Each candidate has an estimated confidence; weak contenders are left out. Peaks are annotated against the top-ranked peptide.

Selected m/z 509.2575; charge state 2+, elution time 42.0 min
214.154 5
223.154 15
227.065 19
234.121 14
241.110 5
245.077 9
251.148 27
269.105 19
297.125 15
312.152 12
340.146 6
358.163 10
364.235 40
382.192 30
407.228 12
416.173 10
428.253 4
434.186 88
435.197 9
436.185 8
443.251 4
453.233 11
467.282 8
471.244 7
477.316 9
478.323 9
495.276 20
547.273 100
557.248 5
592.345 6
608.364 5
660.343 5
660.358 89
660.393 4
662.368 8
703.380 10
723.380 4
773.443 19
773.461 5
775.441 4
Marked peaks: y2 +MF (297.125); y3 +H (434.186); y4 +L (547.273); y5 +I (660.358); y6 +I (773.443); b2 +ED (245.077); b3 +I (358.163); b4 +I (471.244); b2-H2O (227.065); b3-H2O (340.146); b4-H2O (453.233); b6-H2O (703.380); a4 (443.251); int(HM-CO) (241.110); int(HM) (269.105); int(ILH) (364.235); int(LHM) (382.192); int(IILH) (477.316); int(ILHM) (495.276)
Rank 1: EDIILHMF
Confidence: confident
Molecular formula: C47H72N10O13S
Bonds covered: 5 of 7
Protein's organism: Mus musculus
Observed mass: 1016.500 Da
Order taken from the database: E1-D2, M7-F8

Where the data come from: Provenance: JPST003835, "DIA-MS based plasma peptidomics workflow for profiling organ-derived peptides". Taxonomy: Mus musculus. Conditions of this sample: material: plasma; extract: endogenous peptide extract. Proteolytic digestion was not part of the sample preparation. Data were collected on timsTOF HT.